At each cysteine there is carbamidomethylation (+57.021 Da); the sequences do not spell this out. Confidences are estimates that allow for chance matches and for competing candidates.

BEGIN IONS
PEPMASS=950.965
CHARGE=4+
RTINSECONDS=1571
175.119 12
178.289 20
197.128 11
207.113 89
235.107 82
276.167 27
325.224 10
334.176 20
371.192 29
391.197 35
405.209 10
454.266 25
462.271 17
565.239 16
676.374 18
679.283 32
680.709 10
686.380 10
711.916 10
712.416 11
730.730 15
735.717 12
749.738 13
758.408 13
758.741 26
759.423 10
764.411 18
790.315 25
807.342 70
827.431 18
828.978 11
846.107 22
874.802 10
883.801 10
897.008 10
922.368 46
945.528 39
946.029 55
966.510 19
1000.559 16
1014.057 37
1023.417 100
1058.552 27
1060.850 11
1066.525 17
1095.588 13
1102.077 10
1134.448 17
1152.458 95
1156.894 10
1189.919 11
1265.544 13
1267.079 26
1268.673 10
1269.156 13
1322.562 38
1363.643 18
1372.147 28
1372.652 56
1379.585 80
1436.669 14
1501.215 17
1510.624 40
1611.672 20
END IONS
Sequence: AYVGVDPVKEPIPVRPTAHYTMGGIETDQNCETR (secure, 99%)
Modifications: only the fixed ones; Formula: C164H258N46O54S2; Calculated mass: 3799.8298 Da; Cleavages seen: 22 of 33; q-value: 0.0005; From protein: Fumarate reductase flavoprotein subunit (frdA, P00363); Residues: 338-371; Taxon: Escherichia coli; Precursor neutral mass: 3799.831 Da
Identified fragments:
1023.417	y8
1152.458	y9
207.113	a2
235.107	b2
1379.585	y12
807.342	y6
1372.652	y24++ 13C
946.029	b18++ 13C
922.368	y7
1510.624	y13
945.528	b18++
1322.562	y11
1014.057	b19++
391.197	b4
679.283	y5
371.192	internal VGVD
1372.147	y24++
276.167	y2
1058.552	b10
1267.079	y22++
790.315	y6-NH3
454.266	internal PVKE
846.107	b24+++
1611.672	y14
334.176	b3
764.411	b21+++
676.374	b19+++
1363.643	y24-NH3++
1134.448	y9-H2O
565.239	y4
730.730	b20+++
1436.669	y25++
1265.544	y10
1095.588	b20++
175.119	y1
197.128	internal PV
405.209	y3
325.224	internal PVK
883.801	b25+++

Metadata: The sample comes from Escherichia coli. Experimental condition: run type: fraction series; strain: K12; material: affinity pull-down eluate from cell lysate; genotype: SPA-tagged yacL; treatment: anti-FLAG pull-down, bait YacL; extract: sulfo-SDA crosslinked tryptic peptides, peptide size exclusion fraction; fraction: SEC fraction 06. The protein sample was treated with trypsin for digestion. Data were collected on Orbitrap Fusion Lumos.